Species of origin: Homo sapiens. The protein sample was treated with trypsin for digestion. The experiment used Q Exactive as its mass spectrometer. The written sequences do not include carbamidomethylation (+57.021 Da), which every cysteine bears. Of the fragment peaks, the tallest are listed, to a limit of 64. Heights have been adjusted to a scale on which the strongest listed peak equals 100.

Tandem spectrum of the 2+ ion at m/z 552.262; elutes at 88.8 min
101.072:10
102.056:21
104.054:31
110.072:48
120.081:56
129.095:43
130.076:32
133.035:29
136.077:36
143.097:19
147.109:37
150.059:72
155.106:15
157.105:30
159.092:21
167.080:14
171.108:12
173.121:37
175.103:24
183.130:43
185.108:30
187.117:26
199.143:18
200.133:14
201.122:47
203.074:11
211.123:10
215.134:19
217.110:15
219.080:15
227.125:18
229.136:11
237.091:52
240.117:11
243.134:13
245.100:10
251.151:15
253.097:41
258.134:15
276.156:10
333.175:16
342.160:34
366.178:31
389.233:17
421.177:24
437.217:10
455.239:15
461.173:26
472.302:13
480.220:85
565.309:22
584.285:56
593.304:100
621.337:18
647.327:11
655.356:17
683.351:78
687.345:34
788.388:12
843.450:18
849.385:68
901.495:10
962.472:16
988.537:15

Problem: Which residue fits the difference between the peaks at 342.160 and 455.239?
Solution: A residue mass of 113.084, that of leucine or isoleucine (L/I), matches the observed gap of 113.079.

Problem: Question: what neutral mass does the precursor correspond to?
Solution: The neutral mass is 1102.509 Da, from (m/z − 1.00728) × 2.

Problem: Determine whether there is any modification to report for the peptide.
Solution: No, none.

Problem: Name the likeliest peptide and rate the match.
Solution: FGHLEVPSSM [0.99]

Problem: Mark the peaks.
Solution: immonium E (102.056) | immonium M (104.054) | immonium H (110.072) | immonium F (120.081) | y1 (150.059) | y2-H2O (219.080) | y2 (237.091) | b6-H2O++ (333.175) | b3 (342.160) | y4 (421.177) | internal GHLE (437.217) | b4 (455.239) | b5 (584.285) | a6 (655.356) | b6 (683.351)

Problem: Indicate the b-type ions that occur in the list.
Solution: b3, b4, b5 and b6.

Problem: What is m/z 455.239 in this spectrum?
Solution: The peak at m/z 455.239 is b4: the first 4 residues (FGHL), charge 1+.

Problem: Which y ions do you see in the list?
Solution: y1, y2 and y4.